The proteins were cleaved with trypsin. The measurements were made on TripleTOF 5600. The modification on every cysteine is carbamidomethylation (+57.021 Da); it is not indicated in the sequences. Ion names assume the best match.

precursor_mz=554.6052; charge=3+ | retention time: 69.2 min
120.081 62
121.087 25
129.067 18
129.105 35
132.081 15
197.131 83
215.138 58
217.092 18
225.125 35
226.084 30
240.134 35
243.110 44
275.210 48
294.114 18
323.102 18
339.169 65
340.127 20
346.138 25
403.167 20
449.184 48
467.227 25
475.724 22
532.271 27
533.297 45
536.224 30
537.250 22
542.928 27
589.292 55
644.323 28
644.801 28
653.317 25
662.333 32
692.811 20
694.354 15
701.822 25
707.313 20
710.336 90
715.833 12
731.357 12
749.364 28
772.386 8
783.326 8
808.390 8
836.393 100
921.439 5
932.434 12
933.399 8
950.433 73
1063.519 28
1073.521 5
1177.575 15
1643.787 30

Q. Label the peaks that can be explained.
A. 836.393 (y7), 710.336 (y12 2+), 950.433 (y8), 339.169 (b3-H2O), 215.138 (a2), 589.292 (y10 2+), 275.210 (y2), 533.297 (y4), 243.110 (internal NQ), 225.125 (b2-H2O), 662.333 (y5), 644.323 (y5-H2O), 644.801 (y11-NH3 2+), 749.364 (y6), 1063.519 (y9), 532.271 (y9 2+), 701.822 (y12-NH3 2+), 467.227 (b4-H2O), 653.317 (y11 2+), 475.724 (y8 2+), 694.354 (b6-H2O), 1177.575 (y10), 731.357 (y6-H2O), 932.434 (y8-H2O), 808.390 (b7-H2O), 933.399 (y8-NH3)

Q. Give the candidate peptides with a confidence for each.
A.
* ELNQNLNSSEEEKK (prob. 99%)

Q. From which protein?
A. COP1-interactive protein 1 (CIP1, F4JZY1), residues 872 to 885 (shared; other genes: 4).

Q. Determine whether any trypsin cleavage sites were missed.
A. 1, C-terminal to K13.

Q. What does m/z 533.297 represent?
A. m/z 533.297: y4, the last 4 residues (EEKK), charge 1+.

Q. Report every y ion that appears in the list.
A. y2, y4, y5, y6, y7, y8, y9, y10, y11 and y12.